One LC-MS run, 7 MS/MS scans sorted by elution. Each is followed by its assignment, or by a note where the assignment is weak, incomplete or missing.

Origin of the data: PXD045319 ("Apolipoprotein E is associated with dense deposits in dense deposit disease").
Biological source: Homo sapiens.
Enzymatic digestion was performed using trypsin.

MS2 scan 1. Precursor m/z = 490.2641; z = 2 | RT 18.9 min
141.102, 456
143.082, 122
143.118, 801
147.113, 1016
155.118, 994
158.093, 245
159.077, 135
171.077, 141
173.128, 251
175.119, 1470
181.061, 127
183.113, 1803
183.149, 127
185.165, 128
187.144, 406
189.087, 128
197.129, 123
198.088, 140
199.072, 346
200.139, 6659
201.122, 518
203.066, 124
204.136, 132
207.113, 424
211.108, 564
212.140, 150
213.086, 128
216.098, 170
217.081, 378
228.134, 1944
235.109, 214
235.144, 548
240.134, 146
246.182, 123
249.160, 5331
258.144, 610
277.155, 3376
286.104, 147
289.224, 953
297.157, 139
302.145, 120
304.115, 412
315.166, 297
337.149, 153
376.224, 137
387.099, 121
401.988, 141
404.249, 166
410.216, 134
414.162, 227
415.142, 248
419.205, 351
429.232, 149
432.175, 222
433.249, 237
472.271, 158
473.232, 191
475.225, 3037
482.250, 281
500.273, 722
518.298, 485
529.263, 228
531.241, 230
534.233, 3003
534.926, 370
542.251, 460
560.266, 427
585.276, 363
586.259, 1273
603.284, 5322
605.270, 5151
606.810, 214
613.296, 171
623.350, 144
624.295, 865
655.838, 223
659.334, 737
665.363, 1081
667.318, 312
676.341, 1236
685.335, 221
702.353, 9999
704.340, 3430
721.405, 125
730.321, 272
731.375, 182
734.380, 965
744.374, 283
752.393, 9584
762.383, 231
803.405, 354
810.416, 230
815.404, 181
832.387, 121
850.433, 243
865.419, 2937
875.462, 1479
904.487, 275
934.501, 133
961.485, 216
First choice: NISFNDK[Methyl]K (fairly confident)
Elemental formula: C43H70N12O14; Neutral mass: 978.514 Da
Assigned peaks:
752.393,y6
200.139,a2
228.134,b2
665.363,y5
147.113,y1
734.380,y6-H2O
289.224,y2
211.108,b2-NH3
518.298,y4
315.166,b3
815.404,b7-H2O
404.249,y3
297.157,b3-H2O

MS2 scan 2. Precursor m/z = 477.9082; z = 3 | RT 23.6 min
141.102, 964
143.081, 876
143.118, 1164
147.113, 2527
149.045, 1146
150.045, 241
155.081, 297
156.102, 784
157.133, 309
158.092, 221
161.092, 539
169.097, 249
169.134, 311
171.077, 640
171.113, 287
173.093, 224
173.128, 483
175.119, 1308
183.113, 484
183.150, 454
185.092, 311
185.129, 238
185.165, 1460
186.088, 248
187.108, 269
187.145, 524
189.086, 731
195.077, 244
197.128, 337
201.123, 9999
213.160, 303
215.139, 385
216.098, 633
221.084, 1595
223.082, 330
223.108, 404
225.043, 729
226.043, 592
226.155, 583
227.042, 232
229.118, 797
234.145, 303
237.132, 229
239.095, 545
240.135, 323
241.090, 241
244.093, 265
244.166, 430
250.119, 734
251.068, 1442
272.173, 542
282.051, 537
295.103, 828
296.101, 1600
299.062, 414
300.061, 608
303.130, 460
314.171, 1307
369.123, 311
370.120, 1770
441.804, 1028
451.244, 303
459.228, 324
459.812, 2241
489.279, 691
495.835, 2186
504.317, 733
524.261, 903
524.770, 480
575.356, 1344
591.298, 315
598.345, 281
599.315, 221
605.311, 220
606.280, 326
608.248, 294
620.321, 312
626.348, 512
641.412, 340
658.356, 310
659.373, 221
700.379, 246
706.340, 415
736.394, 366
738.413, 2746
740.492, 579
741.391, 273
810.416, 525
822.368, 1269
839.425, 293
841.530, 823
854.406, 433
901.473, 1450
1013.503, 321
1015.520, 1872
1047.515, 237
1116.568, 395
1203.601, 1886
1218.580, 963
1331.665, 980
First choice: DISTNYYASQK[Methyl]K (leaning)
Neutral mass: 1430.703 Da
Assigned peaks:
201.123,a2
738.413,y6
147.113,y1
1203.601,y10
1015.520,y8
901.473,y7
575.356,y5
229.118,b2
504.317,y4
303.130,STN internal
1116.568,y9
451.244,y7 2+

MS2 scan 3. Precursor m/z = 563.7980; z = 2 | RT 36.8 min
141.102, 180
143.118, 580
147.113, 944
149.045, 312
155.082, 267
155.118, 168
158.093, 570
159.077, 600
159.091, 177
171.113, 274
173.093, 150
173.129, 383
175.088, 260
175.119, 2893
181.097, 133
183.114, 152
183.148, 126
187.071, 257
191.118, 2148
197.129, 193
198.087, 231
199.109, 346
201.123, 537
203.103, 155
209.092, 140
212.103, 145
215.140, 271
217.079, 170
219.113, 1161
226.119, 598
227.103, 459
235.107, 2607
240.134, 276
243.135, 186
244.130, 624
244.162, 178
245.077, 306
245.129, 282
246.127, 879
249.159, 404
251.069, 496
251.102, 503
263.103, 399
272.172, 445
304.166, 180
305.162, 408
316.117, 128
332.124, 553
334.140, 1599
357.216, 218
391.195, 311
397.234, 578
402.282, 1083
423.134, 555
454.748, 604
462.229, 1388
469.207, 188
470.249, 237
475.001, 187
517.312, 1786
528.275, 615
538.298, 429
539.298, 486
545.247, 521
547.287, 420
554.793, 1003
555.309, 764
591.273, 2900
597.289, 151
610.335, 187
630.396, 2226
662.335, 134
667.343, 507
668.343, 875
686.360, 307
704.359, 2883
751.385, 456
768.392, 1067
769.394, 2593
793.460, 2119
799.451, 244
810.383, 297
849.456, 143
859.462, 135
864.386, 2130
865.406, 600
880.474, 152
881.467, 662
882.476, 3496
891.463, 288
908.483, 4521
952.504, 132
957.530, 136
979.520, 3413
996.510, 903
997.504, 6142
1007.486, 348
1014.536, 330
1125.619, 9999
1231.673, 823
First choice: FAN[Deamidated]YIDKVR (confident)
Elemental formula: C52H79N13O15; Organism: Homo sapiens; Neutral mass: 1125.581 Da
Assigned peaks:
908.483,y7
979.520,y8
175.119,y1
630.396,y5
191.118,a2
793.460,y6
517.312,y4
334.140,b3
219.113,b2
402.282,y3
554.793,precursor-H2O 2+
454.748,y7 2+
397.234,y6 2+
158.093,y1-NH3
891.463,y7-NH3
357.216,IDK internal

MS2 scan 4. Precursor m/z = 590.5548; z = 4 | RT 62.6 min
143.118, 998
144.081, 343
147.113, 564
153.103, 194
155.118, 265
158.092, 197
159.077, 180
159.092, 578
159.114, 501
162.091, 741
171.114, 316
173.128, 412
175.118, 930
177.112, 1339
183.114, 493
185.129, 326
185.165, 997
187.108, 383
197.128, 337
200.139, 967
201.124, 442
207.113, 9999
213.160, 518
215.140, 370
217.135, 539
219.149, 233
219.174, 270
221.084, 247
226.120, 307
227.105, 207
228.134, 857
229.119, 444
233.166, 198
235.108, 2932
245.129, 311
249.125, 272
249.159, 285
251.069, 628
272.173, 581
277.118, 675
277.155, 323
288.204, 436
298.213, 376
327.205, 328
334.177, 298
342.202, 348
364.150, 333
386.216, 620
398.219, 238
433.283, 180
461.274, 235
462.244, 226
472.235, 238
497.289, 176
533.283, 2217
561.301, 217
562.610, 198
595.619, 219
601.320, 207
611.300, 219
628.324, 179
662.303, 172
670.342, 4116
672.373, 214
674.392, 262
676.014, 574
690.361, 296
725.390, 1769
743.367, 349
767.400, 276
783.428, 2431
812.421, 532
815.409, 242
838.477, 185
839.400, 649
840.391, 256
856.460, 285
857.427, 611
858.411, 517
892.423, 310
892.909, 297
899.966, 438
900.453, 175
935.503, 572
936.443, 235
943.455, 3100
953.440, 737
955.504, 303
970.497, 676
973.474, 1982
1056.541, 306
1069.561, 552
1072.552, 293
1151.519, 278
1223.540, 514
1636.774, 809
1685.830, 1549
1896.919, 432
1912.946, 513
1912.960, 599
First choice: SFVLNLGK[Methyl]DSNNLC[Carbamidomethyl]LHFNPR (leaning); else SFVLNLGKD[Methyl]SNNLC[Carbamidomethyl]LHFNPR (doubtful)
Organism: Homo sapiens; Neutral mass: 2358.190 Da
Assigned peaks (best match):
207.113,a2
670.342,y5
943.455,y7
235.108,b2
783.428,y6
533.283,y4
1685.830,y14
143.118,LG-CO internal
185.165,VL-CO internal
200.139,GK[Methyl] internal
175.118,y1
228.134,LN internal
386.216,y3
272.173,y2
676.014,y17 3+
213.160,VL internal
1912.946,y16
899.966,y15 2+
327.205,VLN internal
171.114,LG internal
1056.541,y8
334.177,b3
674.392,b6
472.235,y7 2+
398.219,LHF internal
561.301,b5
562.610,y14 3+
158.092,y1-NH3

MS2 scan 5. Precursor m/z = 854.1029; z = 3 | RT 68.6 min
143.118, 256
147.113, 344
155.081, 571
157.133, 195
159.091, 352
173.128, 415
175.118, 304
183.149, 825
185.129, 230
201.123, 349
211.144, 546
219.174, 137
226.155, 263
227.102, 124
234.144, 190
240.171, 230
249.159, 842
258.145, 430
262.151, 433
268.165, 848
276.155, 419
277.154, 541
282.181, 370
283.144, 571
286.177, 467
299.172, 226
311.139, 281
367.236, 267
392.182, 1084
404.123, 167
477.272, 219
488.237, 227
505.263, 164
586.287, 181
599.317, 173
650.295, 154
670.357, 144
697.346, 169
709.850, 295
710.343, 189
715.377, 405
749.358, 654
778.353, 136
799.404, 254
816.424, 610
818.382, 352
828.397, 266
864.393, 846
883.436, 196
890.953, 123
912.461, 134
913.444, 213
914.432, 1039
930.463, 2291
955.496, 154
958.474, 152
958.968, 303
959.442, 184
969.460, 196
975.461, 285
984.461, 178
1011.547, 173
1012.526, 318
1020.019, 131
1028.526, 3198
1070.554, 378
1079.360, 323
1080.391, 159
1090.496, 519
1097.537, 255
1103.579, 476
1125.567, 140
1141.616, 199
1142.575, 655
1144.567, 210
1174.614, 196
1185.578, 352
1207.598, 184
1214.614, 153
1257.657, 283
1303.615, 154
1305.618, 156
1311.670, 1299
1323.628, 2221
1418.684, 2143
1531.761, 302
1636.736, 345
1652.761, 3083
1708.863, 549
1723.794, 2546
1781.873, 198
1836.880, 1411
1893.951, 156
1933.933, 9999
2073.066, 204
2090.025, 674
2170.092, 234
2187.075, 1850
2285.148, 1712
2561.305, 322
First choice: YLDIPK[Methyl]MLDAEDIVNTARPDEK (leaning); else YLDIPKMLD[Methyl]AEDIVNTARPDEK (doubtful)
Organism: Homo sapiens; Neutral mass: 2559.287 Da
Assigned peaks (best match):
1028.526,y18 2+
930.463,y8
1418.684,b12
2285.148,b20
392.182,b3
249.159,a2
1142.575,y20 2+
816.424,y7
277.154,b2
1103.579,b9
258.145,y2-H2O
276.155,y2
715.377,y6
147.113,y1
1531.761,b13
709.850,b12 2+
1257.657,y11
799.404,y7-NH3
488.237,y4
477.272,a4
913.444,y8-NH3
2073.066,b18
1174.614,b10
1207.598,b21 2+
505.263,b4
670.357,PK[Methyl]MLDA internal
912.461,y8-H2O
1020.019,y18-NH3 2+

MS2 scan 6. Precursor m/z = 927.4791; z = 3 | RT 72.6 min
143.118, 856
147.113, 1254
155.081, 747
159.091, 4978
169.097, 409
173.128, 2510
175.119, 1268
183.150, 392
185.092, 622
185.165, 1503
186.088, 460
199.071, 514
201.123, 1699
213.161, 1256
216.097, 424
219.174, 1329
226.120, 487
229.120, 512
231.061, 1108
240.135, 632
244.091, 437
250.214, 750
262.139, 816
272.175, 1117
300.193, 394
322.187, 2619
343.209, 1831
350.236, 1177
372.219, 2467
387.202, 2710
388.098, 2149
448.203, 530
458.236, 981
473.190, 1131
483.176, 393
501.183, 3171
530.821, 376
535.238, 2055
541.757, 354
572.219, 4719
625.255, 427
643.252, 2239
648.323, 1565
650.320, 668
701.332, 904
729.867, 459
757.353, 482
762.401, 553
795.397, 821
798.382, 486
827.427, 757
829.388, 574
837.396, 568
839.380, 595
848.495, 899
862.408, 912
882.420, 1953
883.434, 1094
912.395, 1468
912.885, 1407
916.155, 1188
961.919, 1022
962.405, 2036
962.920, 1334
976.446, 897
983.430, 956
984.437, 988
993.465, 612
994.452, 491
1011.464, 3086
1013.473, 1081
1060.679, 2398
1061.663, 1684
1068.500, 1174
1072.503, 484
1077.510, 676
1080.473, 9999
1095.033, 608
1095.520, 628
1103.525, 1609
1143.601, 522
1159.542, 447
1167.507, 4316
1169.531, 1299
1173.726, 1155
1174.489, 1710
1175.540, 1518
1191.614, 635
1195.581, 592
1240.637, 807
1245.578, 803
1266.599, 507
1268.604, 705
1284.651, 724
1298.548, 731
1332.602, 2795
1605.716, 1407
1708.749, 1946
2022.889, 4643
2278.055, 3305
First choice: VLSPLRSPPLIGSESAYESFLSADDK at M+2 (confident)
Elemental formula: C124H196N30O42; Organism: Homo sapiens; Neutral mass: 2779.415 Da (M+2 peak)
Assigned peaks:
1011.464,y9
1332.602,y12
535.238,y5
882.420,y8
648.323,y6
185.165,a2
1605.716,y15
213.161,b2
147.113,y1
1173.726,b11
1013.473,y19 2+
795.397,y7
262.139,y2
1245.578,y11
1191.614,y22 2+
993.465,y9-H2O
448.203,y4
994.452,y9-NH3
300.193,b3
530.821,b10 2+

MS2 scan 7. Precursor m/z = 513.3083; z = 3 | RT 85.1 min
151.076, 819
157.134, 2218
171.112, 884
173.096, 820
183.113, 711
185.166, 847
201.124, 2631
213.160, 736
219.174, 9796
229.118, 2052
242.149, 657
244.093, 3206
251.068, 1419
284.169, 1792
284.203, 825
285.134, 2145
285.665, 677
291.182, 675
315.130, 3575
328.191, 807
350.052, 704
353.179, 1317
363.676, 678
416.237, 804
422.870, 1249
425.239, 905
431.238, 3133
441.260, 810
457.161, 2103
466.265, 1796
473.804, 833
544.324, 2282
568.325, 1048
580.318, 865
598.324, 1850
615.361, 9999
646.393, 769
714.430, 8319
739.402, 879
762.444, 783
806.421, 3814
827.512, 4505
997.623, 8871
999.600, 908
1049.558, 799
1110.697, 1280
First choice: LDQAIGLLVAIFHK (confident)
Elemental formula: C73H120N18O18; Organism: Homo sapiens; Neutral mass: 1536.903 Da
Assigned peaks:
615.361,y5
997.623,y9
714.430,y6
827.512,y7
315.130,DQA internal
244.093,DQ internal
431.238,y3
201.124,a2
544.324,y4
285.134,FH internal
229.118,b2
598.324,b6
284.169,y2
1110.697,y10
171.112,IG internal
580.318,b6-H2O
185.166,LV-CO internal
213.160,LV internal
242.149,AIG internal